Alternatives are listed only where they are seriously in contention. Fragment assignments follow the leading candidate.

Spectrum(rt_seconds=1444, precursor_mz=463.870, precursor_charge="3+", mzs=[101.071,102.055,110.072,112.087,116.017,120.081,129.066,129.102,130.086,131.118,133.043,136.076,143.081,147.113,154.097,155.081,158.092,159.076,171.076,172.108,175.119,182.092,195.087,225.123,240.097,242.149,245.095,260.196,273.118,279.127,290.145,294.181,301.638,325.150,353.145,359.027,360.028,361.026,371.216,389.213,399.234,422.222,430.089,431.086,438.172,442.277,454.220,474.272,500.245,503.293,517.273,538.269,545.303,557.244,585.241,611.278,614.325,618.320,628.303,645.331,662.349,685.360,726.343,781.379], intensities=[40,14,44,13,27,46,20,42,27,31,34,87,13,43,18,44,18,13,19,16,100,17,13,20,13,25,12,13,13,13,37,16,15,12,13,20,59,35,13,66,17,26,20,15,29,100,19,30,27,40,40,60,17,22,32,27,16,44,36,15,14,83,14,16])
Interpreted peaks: 175.12 is y1 | 290.15 is y2 | 389.21 is y3 | 517.27 is y4 | 645.33 is y5 | 438.17 is b4 | 585.24 is b5 | 158.09 is y1-NH3 | 273.12 is y2-NH3 | 500.25 is y4-NH3 | 628.30 is y5-NH3 | 557.24 is a5 | 101.07 is immonium Q | 110.07 is immonium H | 112.09 is immonium R-NH3 | 120.08 is immonium F | 133.04 is immonium C(cam)
Interpretation: DQHGFC(+57.02)QQVDR
Est. probability: 99%
Bond coverage: 7 of 10; Taxon: Sparus aurata

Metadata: Material from Sparus aurata was analysed. Recorded for this sample: material: liver; trial: net handling; time: 45 days. The enzyme used for digestion was trypsin. Spectra from Q Exactive.